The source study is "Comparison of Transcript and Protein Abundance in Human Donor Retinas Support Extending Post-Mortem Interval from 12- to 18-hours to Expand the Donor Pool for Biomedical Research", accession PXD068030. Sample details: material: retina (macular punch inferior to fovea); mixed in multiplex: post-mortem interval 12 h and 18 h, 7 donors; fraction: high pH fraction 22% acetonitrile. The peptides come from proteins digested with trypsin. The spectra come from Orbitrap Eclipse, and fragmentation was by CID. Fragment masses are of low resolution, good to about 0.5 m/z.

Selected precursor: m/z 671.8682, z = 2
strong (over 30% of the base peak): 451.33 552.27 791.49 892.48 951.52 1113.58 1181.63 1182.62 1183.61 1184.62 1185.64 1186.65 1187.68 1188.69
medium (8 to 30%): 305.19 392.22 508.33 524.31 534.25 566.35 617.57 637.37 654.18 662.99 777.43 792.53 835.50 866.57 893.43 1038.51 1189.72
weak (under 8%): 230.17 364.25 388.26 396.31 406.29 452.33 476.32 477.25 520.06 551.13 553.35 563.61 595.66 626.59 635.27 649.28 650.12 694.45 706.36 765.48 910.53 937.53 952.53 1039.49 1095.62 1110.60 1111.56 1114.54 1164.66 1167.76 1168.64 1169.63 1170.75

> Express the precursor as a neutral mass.
1341.722 Da, where the mass equals 2 times (m/z − 1.00728).

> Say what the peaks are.
364.25 = a1, 392.22 = b1, 396.31 = y5++, 451.33 = y1, 452.33 = y1 isotope, 476.32 = y6++, 524.31 = a2, 534.25 = b2-H2O, 552.27 = b2, 553.35 = b2 isotope, 566.35 = y2, 637.37 = y3, 649.28 = b3, 662.99 = precursor-H2O++, 694.45 = y4, 706.36 = b4, 777.43 = b5, 791.49 = y5, 792.53 = y5 isotope, 892.48 = b6, 893.43 = b6 isotope, 951.52 = y6, 952.53 = y6 isotope

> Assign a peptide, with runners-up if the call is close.
1. (tmtpro)-SC(cam)PGADK(tmtpro) [0.99]

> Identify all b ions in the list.
b1, b2, b3, b4, b5 and b6.

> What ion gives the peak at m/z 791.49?
m/z 791.49 = y5; the last 5 residues (PGADK), charge 1+.

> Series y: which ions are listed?
y1, y2, y3, y4, y5 and y6.